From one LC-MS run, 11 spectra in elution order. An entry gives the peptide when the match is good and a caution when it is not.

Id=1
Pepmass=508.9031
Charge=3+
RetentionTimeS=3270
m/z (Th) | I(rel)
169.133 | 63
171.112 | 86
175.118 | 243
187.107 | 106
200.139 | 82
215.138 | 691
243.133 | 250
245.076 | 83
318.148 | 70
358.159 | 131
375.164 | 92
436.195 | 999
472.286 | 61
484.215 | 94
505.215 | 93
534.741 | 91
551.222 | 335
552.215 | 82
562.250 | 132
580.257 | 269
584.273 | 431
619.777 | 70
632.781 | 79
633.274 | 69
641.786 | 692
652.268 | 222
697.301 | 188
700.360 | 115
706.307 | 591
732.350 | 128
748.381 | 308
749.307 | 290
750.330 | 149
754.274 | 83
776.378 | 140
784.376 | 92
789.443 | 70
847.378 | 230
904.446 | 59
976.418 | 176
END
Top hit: no peptide assigned

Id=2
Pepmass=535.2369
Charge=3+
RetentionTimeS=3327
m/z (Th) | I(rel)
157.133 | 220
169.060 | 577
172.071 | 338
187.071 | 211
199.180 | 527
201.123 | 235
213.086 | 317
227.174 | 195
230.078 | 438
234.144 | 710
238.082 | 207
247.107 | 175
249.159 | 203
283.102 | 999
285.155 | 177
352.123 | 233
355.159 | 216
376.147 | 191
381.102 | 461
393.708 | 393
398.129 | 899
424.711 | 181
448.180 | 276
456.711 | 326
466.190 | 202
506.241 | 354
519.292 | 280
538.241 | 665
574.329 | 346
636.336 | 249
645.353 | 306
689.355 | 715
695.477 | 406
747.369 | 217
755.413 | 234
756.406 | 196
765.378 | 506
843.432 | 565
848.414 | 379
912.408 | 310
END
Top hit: EGNDLYM[Oxidation]EMKE[Methyl]SK [60%]; or EGNDLYM[Oxidation]EMK[Methyl]ESK [25%]
Ion assignments, assuming the first: b2-H2O 169.060; b2 187.071; y2 234.144; b3-H2O 283.102; b4-H2O 398.129; y7-CH4SO++ 424.711; y7++ 456.711; y8-CH4SO++ 506.241; y8++ 538.241; y5 636.336; y6-H2O 747.369; y6 765.378; y7-CH4SO 848.414; y7 912.408

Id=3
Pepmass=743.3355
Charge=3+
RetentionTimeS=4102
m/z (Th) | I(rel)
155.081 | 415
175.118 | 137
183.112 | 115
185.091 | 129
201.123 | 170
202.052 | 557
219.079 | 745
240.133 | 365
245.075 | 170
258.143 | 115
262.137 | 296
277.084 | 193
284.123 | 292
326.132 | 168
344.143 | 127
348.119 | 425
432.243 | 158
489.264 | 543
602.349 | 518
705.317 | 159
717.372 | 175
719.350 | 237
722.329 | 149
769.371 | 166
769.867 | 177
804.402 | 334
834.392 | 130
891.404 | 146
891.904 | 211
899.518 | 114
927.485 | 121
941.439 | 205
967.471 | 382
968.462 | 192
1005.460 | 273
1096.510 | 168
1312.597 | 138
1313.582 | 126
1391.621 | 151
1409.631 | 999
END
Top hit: AMEVDEKPTEEYSDIGGLDK via the M+2 peak [90%]
Modifications: none
Intensity explained: 28%
Cleavages seen: 8 of 19
Ion assignments: y2 262.137; internal EVD-H2O 326.132; internal EVD 344.143; y4 432.243; y5 489.264; y6 602.349; y7 717.372; y8 804.402; y9 967.471; y10 1096.510

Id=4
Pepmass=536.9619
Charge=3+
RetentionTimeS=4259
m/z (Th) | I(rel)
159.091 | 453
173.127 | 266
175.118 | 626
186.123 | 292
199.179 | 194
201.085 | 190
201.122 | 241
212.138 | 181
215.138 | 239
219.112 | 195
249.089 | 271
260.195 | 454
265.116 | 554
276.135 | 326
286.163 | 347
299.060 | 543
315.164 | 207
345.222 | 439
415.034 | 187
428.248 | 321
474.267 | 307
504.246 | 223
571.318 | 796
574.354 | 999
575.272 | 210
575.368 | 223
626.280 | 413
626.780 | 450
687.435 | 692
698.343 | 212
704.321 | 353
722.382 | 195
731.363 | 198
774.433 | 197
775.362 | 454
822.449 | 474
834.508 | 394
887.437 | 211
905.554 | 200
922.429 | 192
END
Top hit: MKE[Methyl]TAEAFLGKEIK [25%]; or MK[Methyl]ETAEAFLGKEIK [10%]
Ion assignments, assuming the first: y2 260.195; internal GKE 315.164; internal LGKE 428.248; b4 504.246; y5 574.354; y6 687.435; b6 704.321; b7 775.362; y7 834.508; b8 922.429

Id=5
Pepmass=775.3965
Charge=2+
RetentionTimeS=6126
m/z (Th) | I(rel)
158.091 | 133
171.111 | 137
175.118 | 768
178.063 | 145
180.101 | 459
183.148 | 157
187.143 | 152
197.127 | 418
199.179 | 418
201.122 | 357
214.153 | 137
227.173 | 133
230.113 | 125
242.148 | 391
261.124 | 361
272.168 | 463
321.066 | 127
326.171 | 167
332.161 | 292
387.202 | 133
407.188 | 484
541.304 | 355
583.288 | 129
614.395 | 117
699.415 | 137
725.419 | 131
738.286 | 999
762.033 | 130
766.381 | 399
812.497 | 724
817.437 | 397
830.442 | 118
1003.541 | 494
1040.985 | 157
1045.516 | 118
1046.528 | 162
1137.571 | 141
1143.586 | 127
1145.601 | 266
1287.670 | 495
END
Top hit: GIVDSEDLPLNISR with a sodium ion in place of a proton (+21.982 Da) (unlocalised) [40%]
Ion assignments: y1-NH3 158.091; b2 171.111; y1 175.118; internal DLP 326.171; b4 407.188; y6 699.415; b7 738.286; precursor-H2O++ 766.381; y7 812.497; y10 1143.586

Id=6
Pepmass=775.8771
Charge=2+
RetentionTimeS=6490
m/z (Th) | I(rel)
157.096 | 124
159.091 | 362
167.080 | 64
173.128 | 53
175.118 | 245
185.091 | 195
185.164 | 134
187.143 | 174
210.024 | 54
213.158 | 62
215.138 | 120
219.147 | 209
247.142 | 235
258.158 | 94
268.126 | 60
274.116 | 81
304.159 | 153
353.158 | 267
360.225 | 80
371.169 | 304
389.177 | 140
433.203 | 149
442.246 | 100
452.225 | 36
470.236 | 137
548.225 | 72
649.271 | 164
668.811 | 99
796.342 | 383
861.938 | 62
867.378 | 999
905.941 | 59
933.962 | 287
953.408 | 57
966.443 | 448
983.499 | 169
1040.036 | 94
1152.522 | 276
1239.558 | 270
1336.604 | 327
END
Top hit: no reliable match

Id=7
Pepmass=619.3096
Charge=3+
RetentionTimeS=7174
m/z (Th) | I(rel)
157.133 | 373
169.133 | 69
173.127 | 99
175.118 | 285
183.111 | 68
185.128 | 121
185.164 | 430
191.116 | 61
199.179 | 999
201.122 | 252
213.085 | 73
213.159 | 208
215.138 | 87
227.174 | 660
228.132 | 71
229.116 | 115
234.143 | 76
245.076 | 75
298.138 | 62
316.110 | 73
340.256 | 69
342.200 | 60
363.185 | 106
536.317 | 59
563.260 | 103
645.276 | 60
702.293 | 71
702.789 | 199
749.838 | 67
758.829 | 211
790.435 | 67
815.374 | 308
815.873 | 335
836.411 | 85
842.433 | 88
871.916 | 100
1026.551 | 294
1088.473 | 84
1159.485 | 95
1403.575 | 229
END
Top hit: ILLLDEATSSLDAESEK and a sodium ion in place of a proton (+21.982 Da), position not fixed by the fragments [40%]
Ion assignments: internal SL-CO 173.127; internal SL-H2O 183.111; a2 199.179; internal SL 201.122; b2 227.174; internal LD 229.116; internal DE 245.076; internal DEA 316.110; b3 340.256; internal LLD 342.200; y3 363.185; y5 563.260; y13++ 702.293; y14-H2O++ 749.838; y14++ 758.829; y15++ 815.374; y15++ iso1 815.873; y16++ 871.916; y10 1088.473; y13 1403.575

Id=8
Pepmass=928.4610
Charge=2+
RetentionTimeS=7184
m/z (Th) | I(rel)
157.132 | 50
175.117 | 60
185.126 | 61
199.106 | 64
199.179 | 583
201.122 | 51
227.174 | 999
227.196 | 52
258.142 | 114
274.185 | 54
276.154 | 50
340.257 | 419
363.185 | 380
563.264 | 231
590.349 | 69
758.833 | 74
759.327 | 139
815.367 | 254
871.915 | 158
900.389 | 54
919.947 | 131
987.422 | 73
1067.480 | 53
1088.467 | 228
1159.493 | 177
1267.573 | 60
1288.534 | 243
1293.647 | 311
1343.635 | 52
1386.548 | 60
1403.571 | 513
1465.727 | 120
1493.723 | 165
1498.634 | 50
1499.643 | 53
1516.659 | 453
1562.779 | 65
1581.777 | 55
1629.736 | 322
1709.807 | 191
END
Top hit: ILLLDEATSSLDAESEK plus a sodium ion in place of a proton (+21.982 Da), site not determined [90%]
Ion assignments: a2 199.179; internal SL 201.122; b2 227.174; y2-H2O 258.142; y2 276.154; b3 340.257; y3 363.185; y5 563.264; y14++ 758.833; y15++ 815.367; y16++ 871.915; y8 900.389; precursor-NH3++ 919.947; y9 987.422; y10 1088.467; y11 1159.493; y12 1288.534; b12 1293.647; y13-NH3 1386.548; y13 1403.571; a14 1465.727; b14 1493.723; y14-H2O 1498.634; y14-NH3 1499.643; y14 1516.659; y15 1629.736; b16 1709.807

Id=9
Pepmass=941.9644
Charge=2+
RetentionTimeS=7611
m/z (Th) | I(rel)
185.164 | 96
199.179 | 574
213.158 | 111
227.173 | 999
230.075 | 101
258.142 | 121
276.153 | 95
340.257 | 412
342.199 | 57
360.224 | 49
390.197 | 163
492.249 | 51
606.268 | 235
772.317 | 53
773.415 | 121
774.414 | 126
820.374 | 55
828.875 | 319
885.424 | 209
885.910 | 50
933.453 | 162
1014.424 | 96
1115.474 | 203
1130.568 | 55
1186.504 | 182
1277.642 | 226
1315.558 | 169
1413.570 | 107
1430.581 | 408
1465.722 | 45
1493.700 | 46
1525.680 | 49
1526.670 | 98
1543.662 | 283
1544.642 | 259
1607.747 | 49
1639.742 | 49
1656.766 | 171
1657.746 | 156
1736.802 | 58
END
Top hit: ILLLDEATSALDSENEK with a sodium ion in place of a proton (+21.982 Da); the site is not settled [90%]
Ion assignments: a2 199.179; b2 227.173; y2-H2O 258.142; y2 276.153; b3 340.257; internal LLD 342.199; y3 390.197; y5 606.268; y15-NH3++ 820.374; y15++ 828.875; y16++ 885.424; precursor-NH3++ 933.453; y9 1014.424; y10 1115.474; y11 1186.504; b12 1277.642; y12 1315.558; y13-NH3 1413.570; y13 1430.581; a14 1465.722; b14 1493.700; y14 1543.662; b15 1607.747; y15-NH3 1639.742; y15 1656.766; b16 1736.802

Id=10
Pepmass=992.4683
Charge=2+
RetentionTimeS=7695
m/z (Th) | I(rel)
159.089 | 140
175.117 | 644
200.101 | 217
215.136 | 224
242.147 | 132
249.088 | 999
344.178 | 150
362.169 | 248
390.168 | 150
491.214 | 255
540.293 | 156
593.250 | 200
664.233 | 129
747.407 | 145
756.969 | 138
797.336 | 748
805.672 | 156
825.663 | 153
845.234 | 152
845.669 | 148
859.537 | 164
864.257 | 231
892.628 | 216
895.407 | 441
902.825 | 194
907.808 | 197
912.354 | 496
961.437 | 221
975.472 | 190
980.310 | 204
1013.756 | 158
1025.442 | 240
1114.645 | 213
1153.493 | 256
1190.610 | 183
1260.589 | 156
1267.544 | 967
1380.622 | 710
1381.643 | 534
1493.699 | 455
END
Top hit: not identified

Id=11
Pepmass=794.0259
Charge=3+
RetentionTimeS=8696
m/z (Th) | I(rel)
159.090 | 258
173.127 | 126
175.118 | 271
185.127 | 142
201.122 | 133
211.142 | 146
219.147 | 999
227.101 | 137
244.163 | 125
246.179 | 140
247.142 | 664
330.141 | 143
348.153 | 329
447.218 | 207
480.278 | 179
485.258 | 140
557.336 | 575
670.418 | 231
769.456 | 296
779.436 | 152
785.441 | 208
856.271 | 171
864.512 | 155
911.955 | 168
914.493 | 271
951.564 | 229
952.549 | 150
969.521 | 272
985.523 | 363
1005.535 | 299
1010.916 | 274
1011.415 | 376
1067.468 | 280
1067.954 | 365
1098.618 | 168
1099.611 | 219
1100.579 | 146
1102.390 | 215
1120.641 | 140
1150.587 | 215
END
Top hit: VFISDNC[Carbamidomethyl]DELC[Carbamidomethyl]PEWLSFVK and a sodium ion in place of a proton (+21.982 Da), position not fixed by the fragments [40%]
Ion assignments: immonium W 159.090; a2 219.147; y2 246.179; b2 247.142; y4 480.278; y6 779.436; y8 1005.535; y16++ 1010.916; y16++ iso1 1011.415; y17++ 1067.468

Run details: Proteolysis: trypsin. For these measurements the instrument was Q Exactive and fragmentation was done by HCD.